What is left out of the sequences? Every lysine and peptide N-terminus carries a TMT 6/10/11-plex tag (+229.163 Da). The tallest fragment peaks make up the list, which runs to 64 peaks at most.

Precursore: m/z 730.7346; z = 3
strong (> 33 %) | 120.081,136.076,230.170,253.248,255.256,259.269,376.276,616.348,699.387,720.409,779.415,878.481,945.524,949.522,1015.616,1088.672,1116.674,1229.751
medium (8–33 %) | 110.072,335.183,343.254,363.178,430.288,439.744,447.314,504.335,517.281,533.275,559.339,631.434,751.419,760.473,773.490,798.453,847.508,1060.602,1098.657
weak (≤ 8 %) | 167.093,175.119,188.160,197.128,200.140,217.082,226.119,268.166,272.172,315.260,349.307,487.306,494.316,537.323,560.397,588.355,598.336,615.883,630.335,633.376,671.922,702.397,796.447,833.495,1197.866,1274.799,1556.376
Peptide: TGEVYVAFFNLSEQK
Probability: 99%
Mods: only the fixed ones | Precursor error: +2.1 ppm | Matched intensity: 40% | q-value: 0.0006 | Residues whose order the peaks leave open: T1-E3, F8-N10
Peaks accounted for: 376.276 (y1) | 504.335 (y2) | 633.376 (y3) | 720.409 (y4) | 833.495 (y5) | 517.281 (b3) | 616.348 (b4) | 779.415 (b5) | 878.481 (b6) | 949.522 (b7) | 487.306 (y2-17) | 702.397 (y4-18) | 598.336 (b4-18) | 588.355 (a4) | 751.419 (a5) | 120.081 (immonium F) | 136.076 (immonium Y) | 230.170 (cleaved tag)
Another precursor seems to contribute: KGELETLISEAIAK/3 at m/z 730.45, with 447.314 (y2) | 560.397 (y3) | 631.434 (y4) | 760.473 (y5) | 773.490 (b3) | 847.508 (y6) | 1015.616 (b5) | 1229.751 (b7)

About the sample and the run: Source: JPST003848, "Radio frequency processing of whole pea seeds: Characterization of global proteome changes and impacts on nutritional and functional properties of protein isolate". Organism(s): Lathyrus oleraceus subsp. oleraceus. Recorded for this sample: material: seed protein isolate. The enzyme used for digestion was trypsin. What were the spectra measured on? Q Exactive.